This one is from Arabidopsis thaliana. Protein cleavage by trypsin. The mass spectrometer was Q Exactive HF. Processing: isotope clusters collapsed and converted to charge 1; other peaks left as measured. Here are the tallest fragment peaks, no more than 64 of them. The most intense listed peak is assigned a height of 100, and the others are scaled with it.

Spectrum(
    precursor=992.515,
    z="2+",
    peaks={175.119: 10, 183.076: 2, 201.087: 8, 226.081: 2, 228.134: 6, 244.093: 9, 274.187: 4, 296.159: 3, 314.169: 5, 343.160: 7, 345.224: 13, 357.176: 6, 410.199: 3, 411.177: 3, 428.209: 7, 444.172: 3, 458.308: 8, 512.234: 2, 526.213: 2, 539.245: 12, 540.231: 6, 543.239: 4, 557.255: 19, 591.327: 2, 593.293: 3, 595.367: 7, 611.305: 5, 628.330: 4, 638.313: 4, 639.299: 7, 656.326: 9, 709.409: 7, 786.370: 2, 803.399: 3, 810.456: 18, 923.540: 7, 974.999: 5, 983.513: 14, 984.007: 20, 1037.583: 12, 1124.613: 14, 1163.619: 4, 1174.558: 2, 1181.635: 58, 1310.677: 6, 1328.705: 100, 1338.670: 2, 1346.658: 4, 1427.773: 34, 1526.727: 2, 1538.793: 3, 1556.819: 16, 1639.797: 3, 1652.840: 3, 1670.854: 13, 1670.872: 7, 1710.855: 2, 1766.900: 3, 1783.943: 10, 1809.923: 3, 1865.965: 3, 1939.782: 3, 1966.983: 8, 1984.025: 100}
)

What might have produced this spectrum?
* EALNEVFGSNITNHLAVR	99%

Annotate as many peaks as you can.
175.119 -> y1+, 274.187 -> y2+, 345.224 -> y3+, 458.308 -> y4+, 595.367 -> y5+, 709.409 -> y6+, 810.456 -> y7+, 923.540 -> y8+, 1037.583 -> y9+, 1124.613 -> y10+, 1181.635 -> y11+, 591.327 -> y11++, 1328.705 -> y12+, 1427.773 -> y13+, 1556.819 -> y14+, 1670.854 -> y15+, 1783.943 -> y16+, 201.087 -> b2+, 314.169 -> b3+, 428.209 -> b4+, 557.255 -> b5+, 656.326 -> b6+, 803.399 -> b7+, 1526.727 -> b14+, 1639.797 -> b15+, 1710.855 -> b16+, 1809.923 -> b17+, 1163.619 -> y11-H2O+, 1538.793 -> y14-H2O+, 1652.840 -> y15-H2O+, 183.076 -> b2-H2O+, 296.159 -> b3-H2O+, 410.199 -> b4-H2O+, 539.245 -> b5-H2O+, 540.231 -> b5-NH3+, 638.313 -> b6-H2O+, 639.299 -> b6-NH3+, 786.370 -> b7-NH3+, 628.330 -> a6+, 983.513 -> precursor-H2O++, 984.007 -> precursor-NH3++, 1984.025 -> precursor+, 226.081 -> internal NE-H2O, 228.134 -> internal LN, 244.093 -> internal NE, 343.160 -> internal NEV, 357.176 -> internal LNE

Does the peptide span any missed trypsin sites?
No missed sites.

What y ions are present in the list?
y1, y2, y3, y4, y5, y6, y7, y8, y9, y10, y11, y12, y13, y14, y15 and y16.

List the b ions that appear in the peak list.
b2, b3, b4, b5, b6, b7, b14, b15, b16 and b17.

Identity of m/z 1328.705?
The ion observed at m/z 1328.705 is y12+. It represents the last 12 residues (FGSNITNHLAVR), charge 1+.